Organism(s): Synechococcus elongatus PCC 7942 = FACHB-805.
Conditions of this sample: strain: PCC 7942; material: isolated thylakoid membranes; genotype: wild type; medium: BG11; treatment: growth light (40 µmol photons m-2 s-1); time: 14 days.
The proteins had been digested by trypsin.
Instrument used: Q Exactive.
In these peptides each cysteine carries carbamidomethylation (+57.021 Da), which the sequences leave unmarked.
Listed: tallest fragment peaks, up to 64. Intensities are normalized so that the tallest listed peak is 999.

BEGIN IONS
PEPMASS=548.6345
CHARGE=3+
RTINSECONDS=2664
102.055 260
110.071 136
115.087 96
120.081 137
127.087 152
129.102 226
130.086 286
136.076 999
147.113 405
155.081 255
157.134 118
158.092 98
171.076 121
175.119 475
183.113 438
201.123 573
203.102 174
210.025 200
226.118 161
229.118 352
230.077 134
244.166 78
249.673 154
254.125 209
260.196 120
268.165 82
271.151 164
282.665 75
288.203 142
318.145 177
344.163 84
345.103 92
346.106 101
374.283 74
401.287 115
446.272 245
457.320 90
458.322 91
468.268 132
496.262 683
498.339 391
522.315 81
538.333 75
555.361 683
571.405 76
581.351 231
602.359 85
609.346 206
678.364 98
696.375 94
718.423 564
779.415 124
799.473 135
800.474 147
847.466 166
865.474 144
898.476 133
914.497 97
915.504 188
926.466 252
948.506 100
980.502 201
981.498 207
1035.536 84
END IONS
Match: NRPQISTEYGPLLR, probability 99%
Modifications: none | Formula: C72H118N22O22 | Calculated monoisotopic mass: 1642.8791 Da | Error: +1.6 ppm | Backbone bonds with an ion: 11 of 13 | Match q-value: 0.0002 | Neutral mass: 1642.882 Da
Labelled peaks:
102.055  immonium E
127.087  GP-CO internal
136.076  immonium Y
155.081  GP internal
158.092  y1-NH3
175.119  y1
183.113  IS-H2O internal
201.123  IS internal
226.118  PQ internal
249.673  y4²⁺
254.125  b2-NH3
268.165  GPL internal
271.151  b2
288.203  y2
318.145  YGP internal
401.287  y3
468.268  a4
496.262  b4
498.339  y4
538.333  y5-NH3
555.361  y5
581.351  a5
609.346  b5
678.364  b6-H2O
696.375  b6
718.423  y6
779.415  b7-H2O
847.466  y7
898.476  a8
926.466  b8
948.506  y8